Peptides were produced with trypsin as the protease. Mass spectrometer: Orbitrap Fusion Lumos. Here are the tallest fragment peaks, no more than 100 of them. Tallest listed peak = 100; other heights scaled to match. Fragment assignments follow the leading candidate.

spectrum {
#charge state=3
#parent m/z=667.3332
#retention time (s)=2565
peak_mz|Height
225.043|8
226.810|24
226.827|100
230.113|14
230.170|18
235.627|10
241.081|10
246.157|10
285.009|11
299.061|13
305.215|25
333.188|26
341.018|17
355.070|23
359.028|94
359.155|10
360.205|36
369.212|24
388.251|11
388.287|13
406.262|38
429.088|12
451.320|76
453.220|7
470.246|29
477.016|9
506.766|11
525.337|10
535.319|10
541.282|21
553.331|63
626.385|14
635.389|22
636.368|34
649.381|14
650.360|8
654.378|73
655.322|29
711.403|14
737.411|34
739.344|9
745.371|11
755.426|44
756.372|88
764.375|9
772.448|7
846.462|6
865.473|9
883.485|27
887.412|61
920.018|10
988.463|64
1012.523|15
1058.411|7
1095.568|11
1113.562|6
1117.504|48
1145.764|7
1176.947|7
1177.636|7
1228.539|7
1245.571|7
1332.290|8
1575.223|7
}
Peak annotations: 756.372 -> y(7)+ | 654.378 -> b(3)+ | 988.463 -> y(9)+ | 553.331 -> b(2)+ | 887.412 -> y(8)+ | 1117.504 -> y(10)+ | 755.426 -> b(4)+ | 406.262 -> b(1)+ | 636.368 -> b(3)-H2O+ | 737.411 -> b(4)-H2O+ | 655.322 -> y(6)+ | 470.246 -> y(4)+ | 883.485 -> b(5)+ | 333.188 -> y(3)+ | 305.215 -> whole tag | 541.282 -> y(5)+ | 1012.523 -> b(6)+ | 230.113 -> internal TQ | 626.385 -> a(3)+ | 1095.568 -> b(7)-H2O+ | 359.155 -> internal TQE | 525.337 -> a(2)+ | 535.319 -> b(2)-H2O+ | 246.157 -> y(2)+ | 235.627 -> y(4)++ | 865.473 -> b(5)-H2O+ | 739.344 -> y(7)-NH3+ | 1245.571 -> y(11)+ | 1228.539 -> y(11)-NH3+ | 453.220 -> y(4)-NH3+ | 1113.562 -> b(7)+
Likeliest peptide: [TMTpro]-TFTTQETMTNAHSAR (confidence 99%)
Mods: a TMTpro tag on the N-terminus | Chemical formula: C77[13C]7H135N23[15N]2O29S | Calculated monoisotopic mass: 1998.9754 Da | Matched intensity: 57% | Bonds covered: 13 of 14 | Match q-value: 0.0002